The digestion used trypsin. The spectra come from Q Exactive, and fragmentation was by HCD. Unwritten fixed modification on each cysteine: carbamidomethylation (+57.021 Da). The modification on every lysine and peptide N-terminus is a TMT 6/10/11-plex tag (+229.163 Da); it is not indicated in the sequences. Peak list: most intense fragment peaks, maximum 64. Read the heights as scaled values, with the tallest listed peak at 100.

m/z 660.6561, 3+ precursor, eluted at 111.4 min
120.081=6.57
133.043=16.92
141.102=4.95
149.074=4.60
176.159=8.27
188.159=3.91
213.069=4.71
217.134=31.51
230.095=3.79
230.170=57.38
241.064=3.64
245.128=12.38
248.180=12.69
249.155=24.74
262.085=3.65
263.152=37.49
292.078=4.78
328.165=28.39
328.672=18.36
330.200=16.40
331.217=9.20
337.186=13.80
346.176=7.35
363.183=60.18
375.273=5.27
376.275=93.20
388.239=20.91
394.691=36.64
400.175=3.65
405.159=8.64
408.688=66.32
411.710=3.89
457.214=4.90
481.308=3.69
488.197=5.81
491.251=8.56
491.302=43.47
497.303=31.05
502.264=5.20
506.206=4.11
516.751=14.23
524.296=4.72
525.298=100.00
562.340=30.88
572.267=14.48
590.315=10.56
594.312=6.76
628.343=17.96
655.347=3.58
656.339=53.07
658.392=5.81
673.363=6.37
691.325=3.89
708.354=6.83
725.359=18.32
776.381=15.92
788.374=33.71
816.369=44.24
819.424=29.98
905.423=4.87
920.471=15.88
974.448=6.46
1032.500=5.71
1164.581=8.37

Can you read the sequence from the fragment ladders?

A neutral mass of 1978.946 Da follows from the precursor at m/z 660.6561 with charge 3+.

The y ions, taken from the C-terminus, build up from water plus a proton (19.018):
y1 376.275: +357.257 = K(+229.16)
y2 491.302: +115.027 = D
y3 562.340: +71.038 = A
y5 819.424: +257.084 = possibly C(+57.02) + P, or E + Q
y6 920.471: +101.047 = T
y8 1164.581: +244.110 = possibly F + P, or L/I + M
From the last y ion up to MH+: 815.37 = a gap that this step does not resolve

b series, N-terminal end first, starting from the mass of a proton (1.007):
b1 331.217: +330.210 = T with the terminal +229.16
b2 388.239: +57.022 = G
b3 525.298: +137.059 = H
b4 656.339: +131.041 = M
b5 816.369: +160.030 = C(+57.02)

From these steps alone: TGHMC[244.110 Da]T[257.084 Da]ADK.

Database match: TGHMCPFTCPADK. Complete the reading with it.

244.110: PF, 244.121 by calculation
257.084: C[+57.0215]P, 257.083 by calculation
Whole peptide: calculated 1978.947 Da, measured 1978.946.

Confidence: high
Fragment ions: 525.30 b3+, 376.28 y1+, 408.69 b5++, 230.17 cleaved tag, 656.34 b4+, 816.37 b5+, 491.30 y2+, 263.15 b3++, 788.37 a5+, 217.13 internal-PF-CO, 497.30 a3+, 562.34 y3+, 819.42 y5+, 328.17 internal-PFT-H2O, 388.24 b2+, 328.67 b4++, 628.34 a4+, 133.04 imm C(cam), 330.20 y4++, 920.47 y6+, 572.27 b8-H2O++, 245.13 internal-PF, 331.22 b1+, 405.16 internal-CPF, 1164.58 y8+, 346.18 internal-PFT, 120.08 imm F, 457.21 b6++, 292.08 internal-MC, 506.21 internal-CPFT, 262.09 internal-TC